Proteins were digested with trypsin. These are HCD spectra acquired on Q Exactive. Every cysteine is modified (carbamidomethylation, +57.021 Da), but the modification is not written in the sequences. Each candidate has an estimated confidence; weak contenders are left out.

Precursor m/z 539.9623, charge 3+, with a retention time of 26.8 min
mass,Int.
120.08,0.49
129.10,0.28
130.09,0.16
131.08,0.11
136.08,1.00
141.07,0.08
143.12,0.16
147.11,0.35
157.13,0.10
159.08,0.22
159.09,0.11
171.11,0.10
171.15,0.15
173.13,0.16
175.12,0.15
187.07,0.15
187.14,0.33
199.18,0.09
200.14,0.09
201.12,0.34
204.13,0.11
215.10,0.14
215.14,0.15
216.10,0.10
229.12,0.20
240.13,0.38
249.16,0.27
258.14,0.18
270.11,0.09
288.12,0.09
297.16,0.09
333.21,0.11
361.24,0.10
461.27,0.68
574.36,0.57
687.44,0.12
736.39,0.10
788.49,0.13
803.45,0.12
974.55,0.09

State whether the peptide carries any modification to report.
No, nothing to report.

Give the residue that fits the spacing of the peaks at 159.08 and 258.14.
Between the peaks lies a gap of 99.06, matching valine (V), for which the residue mass is 99.07.

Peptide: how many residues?
Number of residues: 17.

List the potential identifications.
GTVVDATGETLIGASVK (prob. 99%)

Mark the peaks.
m/z 129.10: y1-H2O
m/z 130.09: y1-NH3
m/z 131.08: a2
m/z 141.07: b2-H2O
m/z 147.11: y1
m/z 159.08: b2
m/z 216.10: int(GAS)
m/z 240.13: b3-H2O
m/z 258.14: b3
m/z 270.11: int(DAT-H2O)
m/z 288.12: int(DAT)
m/z 333.21: y3
m/z 461.27: y5
m/z 574.36: y6
m/z 687.44: y7
m/z 788.49: y8
m/z 974.55: y10

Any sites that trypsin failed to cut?
Count: 0.

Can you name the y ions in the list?
y1, y3, y5, y6, y7, y8 and y10.